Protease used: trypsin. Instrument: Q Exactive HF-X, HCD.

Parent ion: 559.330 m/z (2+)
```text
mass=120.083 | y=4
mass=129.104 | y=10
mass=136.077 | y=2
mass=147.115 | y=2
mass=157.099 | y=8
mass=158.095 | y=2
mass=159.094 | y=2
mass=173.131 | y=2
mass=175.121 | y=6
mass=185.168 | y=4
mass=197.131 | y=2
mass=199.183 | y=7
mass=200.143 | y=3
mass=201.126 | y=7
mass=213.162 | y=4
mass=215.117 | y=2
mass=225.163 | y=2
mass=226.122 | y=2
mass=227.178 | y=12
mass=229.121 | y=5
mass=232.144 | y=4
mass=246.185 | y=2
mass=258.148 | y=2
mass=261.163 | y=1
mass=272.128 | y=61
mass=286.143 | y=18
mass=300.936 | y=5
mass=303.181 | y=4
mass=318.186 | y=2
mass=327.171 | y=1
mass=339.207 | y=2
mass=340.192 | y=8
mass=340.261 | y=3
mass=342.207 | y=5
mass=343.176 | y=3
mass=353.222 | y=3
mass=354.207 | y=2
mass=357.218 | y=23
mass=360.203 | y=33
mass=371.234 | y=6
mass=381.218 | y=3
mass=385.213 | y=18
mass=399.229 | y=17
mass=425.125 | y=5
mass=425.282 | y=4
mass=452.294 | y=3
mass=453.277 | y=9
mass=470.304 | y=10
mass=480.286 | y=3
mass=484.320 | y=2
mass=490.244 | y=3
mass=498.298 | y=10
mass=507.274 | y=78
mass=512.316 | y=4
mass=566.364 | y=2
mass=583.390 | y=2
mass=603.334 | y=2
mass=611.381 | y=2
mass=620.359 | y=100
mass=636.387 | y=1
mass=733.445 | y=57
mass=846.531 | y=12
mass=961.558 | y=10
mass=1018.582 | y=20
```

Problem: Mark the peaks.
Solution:
- immonium F, 120.083
- a2, 129.104
- b2, 157.099
- y1-NH3, 158.095
- y1, 175.121
- int. LL-CO, 199.183
- int. DL-CO, 201.126
- y2-NH3, 215.117
- int. LL, 227.178
- int. DL, 229.121
- y2, 232.144
- int. LF, 261.163
- b3, 272.128
- int. GDL, 286.143
- y3, 303.181
- int. LFG, 318.186
- int. LLL, 340.261
- int. DLL, 342.207
- y4-NH3, 343.176
- a4, 357.218
- y4, 360.203
- b4, 385.213
- int. GDLL, 399.229
- a5, 470.304
- b5-H2O, 480.286
- y5-NH3, 490.244
- b5, 498.298
- y5, 507.274
- a6, 583.390
- y6-NH3, 603.334
- b6, 611.381
- y6, 620.359
- y7, 733.445
- y8, 846.531
- y9, 961.558
- y10, 1018.582

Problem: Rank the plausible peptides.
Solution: VGDLLLFGAGR
ID confidence: 99%
Alternative assignments: none found

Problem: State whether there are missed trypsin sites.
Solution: None present.